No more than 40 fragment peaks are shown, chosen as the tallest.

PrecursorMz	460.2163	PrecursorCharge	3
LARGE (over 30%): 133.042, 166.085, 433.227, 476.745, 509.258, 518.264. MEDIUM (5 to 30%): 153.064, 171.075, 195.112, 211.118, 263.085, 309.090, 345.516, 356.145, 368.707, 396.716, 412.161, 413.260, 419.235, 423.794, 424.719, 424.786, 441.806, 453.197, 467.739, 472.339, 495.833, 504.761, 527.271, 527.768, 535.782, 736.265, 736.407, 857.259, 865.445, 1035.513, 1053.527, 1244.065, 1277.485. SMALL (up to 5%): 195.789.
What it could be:
  ARK[Carbamidomethyl]PPEESTC[Carbamidomethyl]F: likely
Measured neutral mass: 1377.627 Da
Explained peaks: 133.04: Imm-C(cam), 166.09: y1, 195.11: PP internal, 211.12: b2-17, 356.15: PEE internal, 368.71: b6^2, 413.26: b3, 424.72: b7-17^2, 433.23: b7^2, 453.20: PPEE internal, 467.74: b8-18^2, 476.75: b8^2, 518.26: b9-18^2, 527.27: b9^2, 736.41: b6, 865.45: b7, 1035.51: b9-18, 1053.53: b9

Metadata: The sample was sourced from Mus musculus. Sample details: strain: HEK293T (expression host); material: purified recombinant ADAMTSL2-Myc-6xHis protein. Proteins were proteolysed with chymotrypsin. For these measurements the instrument was Q Exactive and fragmentation was done by HCD.